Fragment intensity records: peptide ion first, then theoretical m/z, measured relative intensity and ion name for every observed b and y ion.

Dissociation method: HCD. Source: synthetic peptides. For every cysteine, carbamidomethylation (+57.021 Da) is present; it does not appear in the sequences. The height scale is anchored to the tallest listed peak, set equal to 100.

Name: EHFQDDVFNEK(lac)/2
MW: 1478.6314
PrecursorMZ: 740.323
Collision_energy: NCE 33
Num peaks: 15
110.071 28 H immonium
267.109 100 b2
348.177 20 y2
414.177 33 b3
462.219 38 y3
542.236 7 b4
609.288 41 y4
708.356 12 y5
772.290 12 b6
823.383 11 y6
871.358 9 b7
938.410 21 y7
1066.469 17 y8
1132.469 9 b9
1213.537 53 y9

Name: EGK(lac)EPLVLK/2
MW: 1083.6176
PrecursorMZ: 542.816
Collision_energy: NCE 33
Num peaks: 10
147.113 100 y1
187.071 4 b2
260.197 17 y2
359.265 10 y3
387.187 10 b3
449.784 3 y7^2
472.349 4 y4
569.402 47 y5
698.445 13 y6
825.435 6 b7

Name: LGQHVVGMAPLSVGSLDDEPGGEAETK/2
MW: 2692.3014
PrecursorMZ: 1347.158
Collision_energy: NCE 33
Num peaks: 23
248.160 12 y2
299.171 6 b3
377.203 5 y3
436.230 47 b4
448.240 20 y4
535.299 92 b5
634.304 8 y6
634.367 43 b6
691.326 9 y7
691.389 25 b7
788.378 100 y8
822.429 31 b8
893.466 66 b9
917.421 32 y9
1032.448 25 y10
1103.603 11 b11
1147.475 14 y11
1260.559 5 y12
1346.725 6 b14
1404.613 26 y14
1590.713 11 y16
1800.850 25 y18
1871.887 7 y19

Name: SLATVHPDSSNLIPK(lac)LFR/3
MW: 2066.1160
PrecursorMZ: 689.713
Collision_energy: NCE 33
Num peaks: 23
175.119 10 y1
201.123 8 b2
272.160 3 b3
322.187 3 y2
366.724 18 y5^2
373.208 1 b4
423.266 1 y6^2
435.271 3 y3
472.277 1 b5
555.265 1 b11^2
609.336 8 b6
611.807 1 b12^2
635.388 4 y4
729.901 1 y12^2
732.440 100 y5
845.524 7 y6
934.007 2 y16^2
958.608 2 y7
995.479 3 b10
1109.522 28 b11
1222.606 18 b12
1335.690 2 b13
1458.795 5 y12